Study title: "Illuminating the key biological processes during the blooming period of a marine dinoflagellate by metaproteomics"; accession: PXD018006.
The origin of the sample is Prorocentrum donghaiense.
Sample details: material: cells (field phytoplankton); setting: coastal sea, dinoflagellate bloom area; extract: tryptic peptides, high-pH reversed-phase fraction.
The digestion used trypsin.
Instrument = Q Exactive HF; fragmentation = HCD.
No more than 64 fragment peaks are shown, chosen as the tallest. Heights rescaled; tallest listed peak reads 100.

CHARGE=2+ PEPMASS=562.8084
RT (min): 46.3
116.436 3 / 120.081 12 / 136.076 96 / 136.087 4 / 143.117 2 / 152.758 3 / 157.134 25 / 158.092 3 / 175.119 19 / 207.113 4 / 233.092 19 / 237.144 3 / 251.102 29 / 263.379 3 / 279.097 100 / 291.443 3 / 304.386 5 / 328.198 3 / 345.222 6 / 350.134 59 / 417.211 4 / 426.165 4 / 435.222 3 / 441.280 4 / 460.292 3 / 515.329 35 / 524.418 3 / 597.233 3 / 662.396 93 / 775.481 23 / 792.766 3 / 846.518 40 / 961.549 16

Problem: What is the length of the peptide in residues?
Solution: Peptide length = 10 residues.

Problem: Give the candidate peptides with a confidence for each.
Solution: YDAIFGLGLR, almost certain

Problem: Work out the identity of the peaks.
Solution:
immonium F: 120.08
immonium Y: 136.08
y1-NH3: 158.09
y1: 175.12
a2: 251.10
b2: 279.10
y3-NH3: 328.20
y3: 345.22
b3: 350.13
y4-NH3: 441.28
y5: 515.33
y6: 662.40
y7: 775.48
y8: 846.52
y9: 961.55

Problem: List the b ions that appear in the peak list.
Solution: b2 and b3.

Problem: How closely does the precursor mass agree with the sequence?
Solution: Against the calculated m/z of 562.8086, the error is -0.3 ppm.

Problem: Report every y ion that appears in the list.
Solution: y1, y3, y5, y6, y7, y8 and y9.